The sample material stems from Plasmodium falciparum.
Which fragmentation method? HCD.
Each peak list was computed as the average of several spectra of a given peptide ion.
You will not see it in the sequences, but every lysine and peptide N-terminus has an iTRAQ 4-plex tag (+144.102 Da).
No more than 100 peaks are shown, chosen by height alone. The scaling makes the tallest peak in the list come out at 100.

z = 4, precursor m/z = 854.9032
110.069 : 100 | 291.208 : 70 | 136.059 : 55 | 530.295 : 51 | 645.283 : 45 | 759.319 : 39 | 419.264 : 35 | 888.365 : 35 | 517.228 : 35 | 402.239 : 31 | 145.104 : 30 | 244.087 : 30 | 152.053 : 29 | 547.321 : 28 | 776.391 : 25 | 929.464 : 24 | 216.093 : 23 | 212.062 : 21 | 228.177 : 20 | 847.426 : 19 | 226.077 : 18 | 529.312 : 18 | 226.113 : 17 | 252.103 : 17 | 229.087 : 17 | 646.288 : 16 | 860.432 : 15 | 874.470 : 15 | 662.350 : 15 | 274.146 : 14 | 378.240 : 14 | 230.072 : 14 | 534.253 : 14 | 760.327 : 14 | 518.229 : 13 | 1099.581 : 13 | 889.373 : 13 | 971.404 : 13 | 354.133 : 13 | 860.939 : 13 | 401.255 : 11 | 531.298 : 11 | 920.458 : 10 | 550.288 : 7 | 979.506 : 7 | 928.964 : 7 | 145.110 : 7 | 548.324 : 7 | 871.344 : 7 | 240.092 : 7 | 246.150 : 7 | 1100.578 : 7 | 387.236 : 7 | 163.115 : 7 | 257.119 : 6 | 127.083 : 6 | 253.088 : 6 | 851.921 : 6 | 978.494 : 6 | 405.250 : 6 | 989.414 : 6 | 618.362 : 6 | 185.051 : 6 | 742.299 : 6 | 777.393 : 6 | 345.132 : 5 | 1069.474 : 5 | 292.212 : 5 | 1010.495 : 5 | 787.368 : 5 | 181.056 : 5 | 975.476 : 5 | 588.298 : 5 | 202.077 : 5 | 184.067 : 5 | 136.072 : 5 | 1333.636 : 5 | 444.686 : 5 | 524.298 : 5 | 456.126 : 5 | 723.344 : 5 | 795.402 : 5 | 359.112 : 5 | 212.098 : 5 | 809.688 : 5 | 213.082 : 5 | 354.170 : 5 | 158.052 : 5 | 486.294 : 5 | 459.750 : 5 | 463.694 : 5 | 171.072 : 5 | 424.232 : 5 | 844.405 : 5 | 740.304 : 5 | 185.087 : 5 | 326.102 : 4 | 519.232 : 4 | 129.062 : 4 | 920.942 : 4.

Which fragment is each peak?
* 291.21 = y1
* 419.26 = y2
* 547.32 = y3
* 662.35 = y4
* 776.39 = y5
* 847.43 = y6
* 975.48 = y7
* 1333.64 = y10
* 860.43 = y12²⁺
* 928.96 = y13²⁺
* 978.49 = y14²⁺
* 274.15 = b1
* 517.23 = b3
* 645.28 = b4
* 759.32 = b5
* 888.37 = b6
* 989.41 = b7
* 401.26 = y2-H2O
* 402.24 = y2-NH3
* 529.31 = y3-H2O
* 530.30 = y3-NH3
* 851.92 = y12-NH3²⁺
* 920.46 = y13-NH3²⁺
* 742.30 = b5-NH3
* 871.34 = b6-NH3
* 971.40 = b7-H2O
* 246.15 = a1
* 202.08 = int(ND-CO)
* 216.09 = int(TN)
* 226.08 = int(NE-H2O)
* 230.07 = int(ND)
* 244.09 = int(NE)
* 252.10 = int(HN)
* 257.12 = int(QQ)
* 345.13 = int(NET)
* 359.11 = int(END)
* 387.24 = int(NK)
* 524.30 = int(HNK)
* 110.07 = imm(H)
* 145.10 = intact tag
* 292.21 = y1 iso1
* 518.23 = b3 iso1
* 519.23 = b3 iso2
* 531.30 = y3-NH3 iso1
* 548.32 = y3 iso1
* 646.29 = b4 iso1
* 760.33 = b5 iso1
* 777.39 = y5 iso1
* 860.94 = y12²⁺ iso1
* 889.37 = b6 iso1

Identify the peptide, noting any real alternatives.
- ENEQNETNENDVHNKTEQQANDQQK, very high

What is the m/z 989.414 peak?
The peak at m/z 989.414 belongs to b7, i.e. the first 7 residues (ENEQNET), charge 1+.